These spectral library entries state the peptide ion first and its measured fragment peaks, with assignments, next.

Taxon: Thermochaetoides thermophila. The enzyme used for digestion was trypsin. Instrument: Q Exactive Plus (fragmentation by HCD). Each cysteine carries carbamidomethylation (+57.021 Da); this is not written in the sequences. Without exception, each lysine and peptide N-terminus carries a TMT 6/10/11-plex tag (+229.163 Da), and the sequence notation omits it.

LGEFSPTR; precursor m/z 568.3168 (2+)
* 110.071,8
* 112.087,6 imm R-NH3
* 120.081,14 imm F
* 158.092,10 y1-NH3
* 167.092,12
* 171.112,5
* 173.149,5
* 173.462,6
* 173.472,7
* 175.119,65 y1
* 176.159,8
* 188.159,6
* 199.107,7
* 230.170,100 cleaved tag
* 248.180,26
* 259.139,8 y2-NH3
* 315.258,19 a1
* 338.181,7
* 339.233,9
* 343.253,25 b1
* 356.192,40 y3-NH3
* 367.228,30
* 373.220,7 y3
* 376.275,25
* 400.274,8 b2
* 443.223,8 y4-NH3
* 460.250,9 y4
* 484.256,5
* 486.303,6
* 498.251,8
* 501.322,9 a3
* 514.296,18
* 529.317,45 b3
* 546.306,19
* 546.379,10
* 553.313,18
* 559.313,23 precursor-H2O(2+)
* 607.319,36 y5
* 620.396,39
* 621.399,46
* 648.391,9 a4
* 676.386,44 b4
* 709.354,13
* 709.443,8
* 735.422,20 a5
* 745.407,18 b5-H2O
* 762.415,5
* 763.418,89 b5
* 767.464,16
* 768.467,29
* 775.438,6
* 793.383,61 y7
* 801.419,14
* 905.527,7
* 906.464,29
* 917.492,6
* 933.527,11 a7
* 961.517,24 b7
* 963.488,13
* 976.562,15
* 977.561,21
* 978.497,72
* 980.509,77
* 981.511,97
ID confidence: confident